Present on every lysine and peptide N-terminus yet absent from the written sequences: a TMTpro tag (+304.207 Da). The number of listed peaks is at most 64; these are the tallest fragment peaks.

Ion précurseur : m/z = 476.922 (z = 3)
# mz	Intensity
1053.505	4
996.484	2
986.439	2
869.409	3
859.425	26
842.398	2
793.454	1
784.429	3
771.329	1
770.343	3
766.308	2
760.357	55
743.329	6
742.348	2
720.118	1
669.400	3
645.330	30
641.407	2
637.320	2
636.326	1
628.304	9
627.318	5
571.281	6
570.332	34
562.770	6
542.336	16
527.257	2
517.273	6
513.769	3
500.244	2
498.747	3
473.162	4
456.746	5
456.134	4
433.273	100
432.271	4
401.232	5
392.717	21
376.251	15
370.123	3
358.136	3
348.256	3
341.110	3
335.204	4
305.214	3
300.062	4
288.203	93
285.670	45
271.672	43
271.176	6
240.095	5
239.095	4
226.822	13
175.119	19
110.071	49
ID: AGHVDQNDIR
ID confidence: confident
PTMs: only the fixed ones
Chemical formula: C53[13C]7H98N18[15N]2O20
Monoisotopic mass: 1427.7442 Da
Matched intensity: 85%
Backbone bonds with an ion: 9 of 9
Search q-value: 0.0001
Observed mass: 1427.744 Da
Order not fixed by the main ion series: none
Assignments: 110.071 immonium H; 175.119 y1+; 271.176 y2-NH3+; 285.670 b3++; 288.203 y2+; 305.214 cleaved tag; 335.204 b4++; 348.256 a1+; 358.136 int. DQN; 376.251 b1+; 392.717 b5++; 433.273 b2+; 456.746 b6++; 473.162 int. DQND; 498.747 y8++; 500.244 y4-NH3+; 513.769 b7++; 517.273 y4+; 527.257 y9++; 542.336 a3+; 562.770 b8-NH3++; 570.332 b3+; 571.281 b8++; 627.318 y5-H2O+; 628.304 y5-NH3+; 641.407 a4+; 645.330 y5+; 669.400 b4+; 742.348 y6-H2O+; 743.329 y6-NH3+; 760.357 y6+; 784.429 b5+; 842.398 y7-NH3+; 859.425 y7+; 996.484 y8+; 1053.505 y9+

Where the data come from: The proteins were cleaved with trypsin. Spectra were acquired on Orbitrap Fusion Lumos.